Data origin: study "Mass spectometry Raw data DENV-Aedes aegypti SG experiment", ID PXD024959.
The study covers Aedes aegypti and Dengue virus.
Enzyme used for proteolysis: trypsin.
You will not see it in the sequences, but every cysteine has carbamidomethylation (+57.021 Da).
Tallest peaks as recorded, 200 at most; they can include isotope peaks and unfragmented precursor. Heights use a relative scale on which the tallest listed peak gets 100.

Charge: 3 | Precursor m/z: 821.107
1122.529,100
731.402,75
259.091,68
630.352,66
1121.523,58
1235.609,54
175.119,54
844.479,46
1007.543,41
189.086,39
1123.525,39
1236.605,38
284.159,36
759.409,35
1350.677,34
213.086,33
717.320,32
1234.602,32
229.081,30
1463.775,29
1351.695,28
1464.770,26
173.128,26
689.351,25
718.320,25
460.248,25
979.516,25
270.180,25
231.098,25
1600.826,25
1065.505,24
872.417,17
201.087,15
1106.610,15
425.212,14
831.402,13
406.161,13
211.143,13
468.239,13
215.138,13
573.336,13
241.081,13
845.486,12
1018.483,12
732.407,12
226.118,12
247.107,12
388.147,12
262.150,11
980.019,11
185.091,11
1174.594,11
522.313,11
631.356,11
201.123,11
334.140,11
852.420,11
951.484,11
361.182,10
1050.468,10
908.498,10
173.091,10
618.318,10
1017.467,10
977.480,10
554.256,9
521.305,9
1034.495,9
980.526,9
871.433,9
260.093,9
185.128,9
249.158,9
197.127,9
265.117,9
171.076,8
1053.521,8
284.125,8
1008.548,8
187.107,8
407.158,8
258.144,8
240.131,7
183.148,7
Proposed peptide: TSLTTPIFHLEDVYLTGIVADR
Estimated confidence: 0.99
Next best: n/a
Molecular formula: C112H177N27O35; Calculated mass: 2460.2900 Da; Intensity explained: 37%; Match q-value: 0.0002; Observed mass: 2460.299 Da; Order not fixed by the main ion series: T1-S2, L3-T5, P6-F8, E11-D12, A20-D21
Ions assigned: b2-18 at 171.076, y1 at 175.119, b2 at 189.086, int. GIV at 270.180, b3-18 at 284.159, y3 at 361.182, y4 at 460.248, y5 at 573.336, y6 at 630.352, y6 M+1 at 631.356, y7 at 731.402, y7 M+1 at 732.407, y8 at 844.479, y8 M+1 at 845.486, y17(2+) at 979.516, y17(2+) M+1 at 980.019, y17(2+) M+2 at 980.526, y9 at 1007.543, y9 M+1 at 1008.548, y10 at 1106.610, y12 at 1350.677, y13 at 1463.775, y13 M+1 at 1464.770, y14 at 1600.826